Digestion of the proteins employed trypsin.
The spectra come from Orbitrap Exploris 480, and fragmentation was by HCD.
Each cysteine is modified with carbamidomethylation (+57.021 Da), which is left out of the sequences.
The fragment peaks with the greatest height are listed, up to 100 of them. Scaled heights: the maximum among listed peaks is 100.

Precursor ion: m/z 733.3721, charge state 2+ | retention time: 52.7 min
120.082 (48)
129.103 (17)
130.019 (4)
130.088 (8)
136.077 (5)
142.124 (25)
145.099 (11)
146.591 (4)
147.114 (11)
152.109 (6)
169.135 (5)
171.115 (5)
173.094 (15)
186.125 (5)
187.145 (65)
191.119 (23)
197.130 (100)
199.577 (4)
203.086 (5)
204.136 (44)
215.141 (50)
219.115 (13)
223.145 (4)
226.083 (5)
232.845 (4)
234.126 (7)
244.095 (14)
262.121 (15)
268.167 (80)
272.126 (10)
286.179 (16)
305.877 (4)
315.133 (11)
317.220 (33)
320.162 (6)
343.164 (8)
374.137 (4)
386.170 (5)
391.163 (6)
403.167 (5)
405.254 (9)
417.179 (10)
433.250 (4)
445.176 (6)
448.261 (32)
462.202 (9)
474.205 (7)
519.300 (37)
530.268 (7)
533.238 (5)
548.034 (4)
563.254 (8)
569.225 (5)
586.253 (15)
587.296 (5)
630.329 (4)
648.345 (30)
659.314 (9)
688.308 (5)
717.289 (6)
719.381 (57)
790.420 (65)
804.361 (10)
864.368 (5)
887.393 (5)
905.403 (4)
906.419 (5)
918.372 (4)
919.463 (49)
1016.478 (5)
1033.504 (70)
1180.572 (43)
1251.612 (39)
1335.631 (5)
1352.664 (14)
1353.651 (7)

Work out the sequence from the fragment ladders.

Neutral mass 1464.730 Da (precursor m/z 733.3721, 2+).

Reading from the C-terminal end, the y series starts at water plus a proton (19.018):
y1 147.114: +128.096 = K
y2 204.136: +57.022 = G
y3 317.220: +113.084 = L/I
y4 448.261: +131.041 = M
y5 519.300: +71.039 = A
y6 648.345: +129.045 = E
y7 719.381: +71.036 = A
y8 790.420: +71.039 = A
y9 919.463: +129.043 = E
y10 1033.504: +114.041 = N
y11 1180.572: +147.068 = F
y12 1251.612: +71.040 = A
y13 1352.664: +101.052 = T
How far from the last y ion to MH+? 113.07 = L/I

b ladder, read from the N-terminal end, beginning with a proton (1.007):
b2 215.141: +214.134 = a gap, perhaps L/I + T
b3 286.179: +71.038 = A
b4 433.250: +147.071 = F

Matched peptide: ITAFNEAAEAMLGK. Calculated mass: 1464.728 Da. The mass differences alone cannot distinguish L from I.

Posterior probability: 0.99
Fragment assignments: [(147.114, "y1"), (204.136, "y2"), (317.220, "y3"), (448.261, "y4"), (519.300, "y5"), (648.345, "y6"), (719.381, "y7"), (790.420, "y8"), (919.463, "y9"), (1033.504, "y10"), (1180.572, "y11"), (1251.612, "y12"), (1352.664, "y13"), (215.141, "b2"), (286.179, "b3"), (433.250, "b4"), (129.103, "y1-H2O"), (130.088, "y1-NH3"), (186.125, "y2-H2O"), (630.329, "y6-H2O"), (1016.478, "y10-NH3"), (1335.631, "y13-NH3"), (197.130, "b2-H2O"), (268.167, "b3-H2O"), (530.268, "b5-NH3"), (659.314, "b6-NH3"), (187.145, "a2"), (405.254, "a4"), (145.099, "internal TA-CO"), (171.115, "internal LG"), (173.094, "internal TA"), (191.119, "internal AF-CO"), (203.086, "internal AM"), (219.115, "internal AF"), (226.083, "internal NE-H2O"), (234.126, "internal FN-CO"), (244.095, "internal NE"), (262.121, "internal FN"), (272.126, "internal EAA"), (315.133, "internal NEA"), (320.162, "internal TAF"), (343.164, "internal AAEA"), (386.170, "internal NEAA"), (391.163, "internal FNE"), (403.167, "internal AEAM"), (462.202, "internal AFNE"), (120.082, "Imm-F")]